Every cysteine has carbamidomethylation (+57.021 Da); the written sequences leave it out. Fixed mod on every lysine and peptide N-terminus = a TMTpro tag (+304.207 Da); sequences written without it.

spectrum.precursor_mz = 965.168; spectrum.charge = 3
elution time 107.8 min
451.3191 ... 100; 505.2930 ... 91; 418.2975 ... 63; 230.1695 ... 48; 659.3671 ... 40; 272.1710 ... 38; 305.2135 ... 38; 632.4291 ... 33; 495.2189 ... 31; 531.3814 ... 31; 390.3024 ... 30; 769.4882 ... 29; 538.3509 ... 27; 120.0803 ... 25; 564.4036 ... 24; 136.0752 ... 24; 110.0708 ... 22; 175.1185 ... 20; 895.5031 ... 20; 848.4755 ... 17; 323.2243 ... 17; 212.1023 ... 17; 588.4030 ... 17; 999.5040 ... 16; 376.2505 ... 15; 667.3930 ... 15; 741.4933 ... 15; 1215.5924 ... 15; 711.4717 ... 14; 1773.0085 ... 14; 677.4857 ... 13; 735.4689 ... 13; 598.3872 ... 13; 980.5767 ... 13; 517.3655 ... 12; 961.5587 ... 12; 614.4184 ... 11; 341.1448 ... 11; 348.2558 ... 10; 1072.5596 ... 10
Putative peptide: AEPGPQDFSLLQAYYNQESK
Probability correct: 90%
PTMs: only the fixed ones | Monoisotopic mass: 2892.4791 Da | Matched intensity: 46% | Backbone bonds with an ion: 8 of 19 | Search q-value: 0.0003 | Precursor neutral mass: 2892.482 Da | Stretches of unproven order: P3-G4, P5-D7, F8-Y14, Y15-Q17
Matched peaks:
* 120.0803 = F immonium
* 136.0752 = Y immonium
* 305.2135 = intact tag
* 341.1448 = internal-PQD
* 348.2558 = a1
* 376.2505 = b1
* 451.3191 = y1
* 495.2189 = internal-PGPQD
* 505.2930 = b2
* 538.3509 = y2
* 659.3671 = b4
* 667.3930 = y3
* 999.5040 = b7
* 1072.5596 = y6
* 1215.5924 = b9-H2O
Looks chimeric with: IITHPNFNGNTLDNDIMLIK, charge 3, m/z 964.54; its peaks: b2 531.3814, y2 564.4036, b3 632.4291, y3 677.4857, b4 769.4882, b6 980.5767

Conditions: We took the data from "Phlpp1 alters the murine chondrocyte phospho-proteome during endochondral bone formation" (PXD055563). Sample organism: Mus musculus. Sample details: material: chondrocytes; extract: total protein (unenriched); fraction: 02. The protease used was trypsin. MS/MS acquired on Orbitrap Fusion Lumos.